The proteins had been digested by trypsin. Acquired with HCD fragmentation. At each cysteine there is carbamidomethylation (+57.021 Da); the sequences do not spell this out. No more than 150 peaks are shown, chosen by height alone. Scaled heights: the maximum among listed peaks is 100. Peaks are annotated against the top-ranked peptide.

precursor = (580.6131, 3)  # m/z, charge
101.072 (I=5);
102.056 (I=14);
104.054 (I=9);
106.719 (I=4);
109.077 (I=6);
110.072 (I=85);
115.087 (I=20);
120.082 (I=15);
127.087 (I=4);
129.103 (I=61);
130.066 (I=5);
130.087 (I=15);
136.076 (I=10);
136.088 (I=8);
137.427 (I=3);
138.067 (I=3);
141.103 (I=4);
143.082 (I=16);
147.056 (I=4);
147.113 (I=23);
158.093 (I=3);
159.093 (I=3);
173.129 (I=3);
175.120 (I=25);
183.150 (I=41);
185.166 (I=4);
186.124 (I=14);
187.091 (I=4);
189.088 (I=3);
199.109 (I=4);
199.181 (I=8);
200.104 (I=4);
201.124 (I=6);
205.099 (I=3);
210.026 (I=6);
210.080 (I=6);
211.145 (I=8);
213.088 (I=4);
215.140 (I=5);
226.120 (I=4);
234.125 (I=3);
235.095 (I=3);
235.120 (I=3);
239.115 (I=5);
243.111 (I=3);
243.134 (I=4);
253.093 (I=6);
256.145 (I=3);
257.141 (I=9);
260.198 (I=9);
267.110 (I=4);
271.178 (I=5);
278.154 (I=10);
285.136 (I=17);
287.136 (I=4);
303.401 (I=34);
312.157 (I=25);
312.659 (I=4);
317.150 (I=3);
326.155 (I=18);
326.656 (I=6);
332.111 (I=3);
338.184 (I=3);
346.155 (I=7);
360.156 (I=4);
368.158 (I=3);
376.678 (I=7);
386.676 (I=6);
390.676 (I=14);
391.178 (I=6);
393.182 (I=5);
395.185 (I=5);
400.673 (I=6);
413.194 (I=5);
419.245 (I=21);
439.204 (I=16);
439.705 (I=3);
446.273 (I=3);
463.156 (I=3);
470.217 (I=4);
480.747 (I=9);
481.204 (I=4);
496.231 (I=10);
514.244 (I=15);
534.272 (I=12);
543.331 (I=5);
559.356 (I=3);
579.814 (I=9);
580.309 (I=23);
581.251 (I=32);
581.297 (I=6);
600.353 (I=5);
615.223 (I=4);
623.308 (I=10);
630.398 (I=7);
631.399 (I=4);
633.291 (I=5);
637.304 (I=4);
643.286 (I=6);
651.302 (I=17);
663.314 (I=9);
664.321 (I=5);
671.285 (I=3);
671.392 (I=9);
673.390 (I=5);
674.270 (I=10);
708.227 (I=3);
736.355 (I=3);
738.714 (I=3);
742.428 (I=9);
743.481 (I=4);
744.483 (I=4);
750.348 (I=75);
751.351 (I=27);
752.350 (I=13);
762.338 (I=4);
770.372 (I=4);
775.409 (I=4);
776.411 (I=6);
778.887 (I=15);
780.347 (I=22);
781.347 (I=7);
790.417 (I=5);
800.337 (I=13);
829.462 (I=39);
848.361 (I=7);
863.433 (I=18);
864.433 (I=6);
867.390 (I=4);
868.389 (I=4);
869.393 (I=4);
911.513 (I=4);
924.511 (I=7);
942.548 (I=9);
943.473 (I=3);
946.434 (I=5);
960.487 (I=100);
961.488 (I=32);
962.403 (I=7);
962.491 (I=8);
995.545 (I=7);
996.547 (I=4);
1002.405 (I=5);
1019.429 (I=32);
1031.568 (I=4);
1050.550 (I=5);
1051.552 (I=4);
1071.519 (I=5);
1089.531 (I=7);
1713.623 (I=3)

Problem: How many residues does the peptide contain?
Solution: The peptide is 14 residues long.

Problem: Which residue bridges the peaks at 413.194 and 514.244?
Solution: The peaks are 101.050 apart, matching threonine (T) with residue mass 101.048.

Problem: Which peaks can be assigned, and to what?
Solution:
175.120,y1 +R
419.245,y3 +ML
534.272,y4 +D
663.314,y5 +E
750.348,y6 +S
863.433,y7 +I
960.487,y8 +P
480.747,y8 2+
1089.531,y9 +E
285.136,b2 +HF
413.194,b3 +Q
514.244,b4 +T
651.302,b5 +H
326.155,b5 2+
780.347,b6 +E
390.676,b6 2+
439.204,b7 2+ +P
158.093,y1-NH3
271.178,y2-NH3
1071.519,y9-H2O
395.185,b3-H2O
496.231,b4-H2O
633.291,b5-H2O
317.150,b5-H2O 2+
762.338,b6-H2O
257.141,a2
623.308,a5
752.350,a6
173.129,internal IS-CO
183.150,internal PI-CO
201.124,internal IS
211.145,internal PI
239.115,internal TH
267.110,internal HE
332.111,internal SED
368.158,internal THE
101.072,Imm-Q
102.056,Imm-E
104.054,Imm-M
110.072,Imm-H
120.082,Imm-F
326.656,b5 2+ M+1
391.178,b6 2+ M+1
439.705,b7 2+ M+1
664.321,y5 M+1
751.351,y6 M+1
781.347,b6 M+1
864.433,y7 M+1
961.488,y8 M+1
962.491,y8 M+2

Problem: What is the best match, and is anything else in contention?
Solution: {"HFQTHEPISEDMLR": 0.99}
Further peaks fit a co-eluting peptide: GKCTTDHISAAGPWLK [z=3] - y1 147.113, b2 186.124, y2 260.198, b3 346.155, y4 543.331, y5 600.353, y6 671.392, y7 742.428, b7 800.337, y8 829.462, y9 942.548